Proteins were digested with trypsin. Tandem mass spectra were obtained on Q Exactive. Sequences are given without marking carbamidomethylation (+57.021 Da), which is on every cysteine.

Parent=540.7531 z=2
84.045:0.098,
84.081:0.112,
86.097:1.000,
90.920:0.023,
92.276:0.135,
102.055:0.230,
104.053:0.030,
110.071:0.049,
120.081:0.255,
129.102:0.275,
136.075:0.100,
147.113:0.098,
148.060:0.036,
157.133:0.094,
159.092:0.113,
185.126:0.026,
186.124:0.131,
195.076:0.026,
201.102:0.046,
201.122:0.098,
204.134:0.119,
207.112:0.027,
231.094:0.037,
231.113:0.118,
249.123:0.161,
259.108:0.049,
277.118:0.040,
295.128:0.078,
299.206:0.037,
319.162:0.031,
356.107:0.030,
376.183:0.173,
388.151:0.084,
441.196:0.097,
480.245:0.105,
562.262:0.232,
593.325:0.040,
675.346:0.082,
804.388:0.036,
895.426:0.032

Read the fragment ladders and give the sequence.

The 2+ precursor ion, m/z 540.7531, has neutral mass 1079.492 Da.

From a start of water plus a proton (19.018), the y ions read from the C-terminal end:
y1 147.113: +128.095 = K
y2 204.134: +57.021 = G
y3 319.162: +115.028 = D
y4 376.183: +57.021 = G
y5 562.262: +186.079 = W
y6 675.346: +113.084 = L/I
y7 804.388: +129.042 = E
MH+ minus the last y ion: 276.11 = a gap, perhaps E + F

What the steps support is [gap 276.11]ELWGDGK; they leave the rest open. Each L may be isoleucine.

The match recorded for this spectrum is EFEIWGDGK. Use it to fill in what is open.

EF weighs 276.111, for the gap of 276.11.
Peptide mass: 1079.492 Da (calculated).

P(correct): 99%
Explained peaks:
Imm-E-H2O: 84.045
Imm-K-NH3: 84.081
Imm-L/I: 86.097
a1: 102.055
Imm-F: 120.081
y1-H2O: 129.102
y1: 147.113
Imm-W: 159.092
y2-H2O: 186.124
y2: 204.134
a2: 249.123
b2-H2O: 259.108
b2: 277.118
y3: 319.162
y4: 376.183
b3-H2O: 388.151
y5: 562.262
y6: 675.346
y7: 804.388